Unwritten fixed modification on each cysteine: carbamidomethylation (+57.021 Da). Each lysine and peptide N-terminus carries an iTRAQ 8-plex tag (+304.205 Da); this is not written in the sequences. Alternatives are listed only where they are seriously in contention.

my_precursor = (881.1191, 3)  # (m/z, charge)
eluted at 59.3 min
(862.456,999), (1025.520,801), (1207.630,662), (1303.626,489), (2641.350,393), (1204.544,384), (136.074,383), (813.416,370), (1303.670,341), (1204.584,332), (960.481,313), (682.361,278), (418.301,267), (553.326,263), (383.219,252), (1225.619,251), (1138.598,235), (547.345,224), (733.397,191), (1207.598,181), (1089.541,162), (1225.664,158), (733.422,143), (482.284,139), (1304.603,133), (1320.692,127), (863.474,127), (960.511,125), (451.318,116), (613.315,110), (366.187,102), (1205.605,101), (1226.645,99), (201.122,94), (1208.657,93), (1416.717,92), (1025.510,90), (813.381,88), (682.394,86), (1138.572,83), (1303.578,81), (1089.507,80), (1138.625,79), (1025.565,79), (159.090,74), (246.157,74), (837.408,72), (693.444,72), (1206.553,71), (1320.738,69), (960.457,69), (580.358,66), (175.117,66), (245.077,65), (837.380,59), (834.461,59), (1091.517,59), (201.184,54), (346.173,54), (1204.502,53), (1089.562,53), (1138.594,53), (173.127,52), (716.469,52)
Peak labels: 175.117 is y1 +R; 246.157 is y2 +A; 383.219 is y3 +H; 482.284 is y4 +V; 553.326 is y5 +A; 682.361 is y6 +E; 813.416 is y7 +M; 960.481 is y8 +F; 1089.507 is y9 +E; 1204.544 is y10 +D; 1303.626 is y11 +V; 1416.717 is y12 +I; 418.301 is b1 +L; 547.345 is b2 +E; 733.397 is b4 +GE; 862.456 is b5 +E; 1025.510 is b6 +Y; 1138.594 is b7 +L; 1225.619 is b8 +S; 366.187 is y3-NH3; 1207.630 is b8-H2O; 1320.692 is b9-H2O; 173.127 is internal LS-CO; 201.122 is internal LS; 245.077 is internal DE; 136.074 is Imm-Y
Call: LEGEEYLSIVDEFMEAVHAR
Confidence in the match: 99%
Theoretical neutral mass: 2640.3048 Da
Precursor error: +11.6 ppm
Matched intensity: 56%
Backbone bonds with an ion: 18 of 19
Precursor neutral mass: 2640.335 Da
Stretches of unproven order: G3-E4

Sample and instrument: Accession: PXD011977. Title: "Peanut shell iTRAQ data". Derived from Arachis hypogaea. Sample conditions: run type: fraction series; material: shell; extract: high-pH reversed-phase peptide fraction; itraq channels: mixed treatment conditions. Peptides were produced with trypsin as the protease. Data were collected on TripleTOF 5600.